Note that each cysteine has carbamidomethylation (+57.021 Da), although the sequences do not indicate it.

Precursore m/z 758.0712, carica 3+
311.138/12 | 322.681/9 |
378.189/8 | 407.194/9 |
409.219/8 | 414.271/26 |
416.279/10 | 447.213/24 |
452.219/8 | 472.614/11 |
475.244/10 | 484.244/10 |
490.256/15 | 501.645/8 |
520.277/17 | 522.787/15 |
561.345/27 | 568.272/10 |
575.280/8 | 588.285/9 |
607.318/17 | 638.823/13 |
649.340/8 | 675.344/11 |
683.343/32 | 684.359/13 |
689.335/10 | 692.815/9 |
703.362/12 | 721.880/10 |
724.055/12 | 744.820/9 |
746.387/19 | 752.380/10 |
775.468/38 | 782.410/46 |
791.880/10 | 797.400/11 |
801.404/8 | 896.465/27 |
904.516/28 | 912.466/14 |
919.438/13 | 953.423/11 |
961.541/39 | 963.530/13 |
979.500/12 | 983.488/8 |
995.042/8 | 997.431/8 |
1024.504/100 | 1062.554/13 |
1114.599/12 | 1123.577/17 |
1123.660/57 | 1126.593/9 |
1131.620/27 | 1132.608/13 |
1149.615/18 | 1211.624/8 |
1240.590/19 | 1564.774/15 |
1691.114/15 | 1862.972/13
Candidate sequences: {"KDYLYVNAGVSTGETIFPVAK": 0.99}
PTMs: none; Molecular formula: C105H162N24O32; Calculated mass: 2271.1787 Da; Error: +5.7 ppm; From protein: YaiO beta-barrel domain-containing protein (Fjoh_3923, A5FCY8); Residues: 238-258; Observed mass: 2271.192 Da
Peak annotations: 414.27 (y4), 561.35 (y5), 775.47 (y7), 904.52 (y8), 961.54 (y9), 1149.62 (y11), 407.19 (b3), 520.28 (b4), 683.34 (b5), 782.41 (b6), 896.47 (b7), 484.24 (b8²⁺), 1024.50 (b9), 1123.58 (b10), 522.79 (y10-H2O²⁺), 1131.62 (y11-H2O), 1132.61 (y11-NH3), 475.24 (b8-H2O²⁺), 752.38 (precursor-NH3³⁺)

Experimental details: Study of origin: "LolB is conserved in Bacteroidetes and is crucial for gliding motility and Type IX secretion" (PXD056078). Sample from Flavobacterium johnsoniae. The protease here was trypsin. Measured on timsTOF Pro.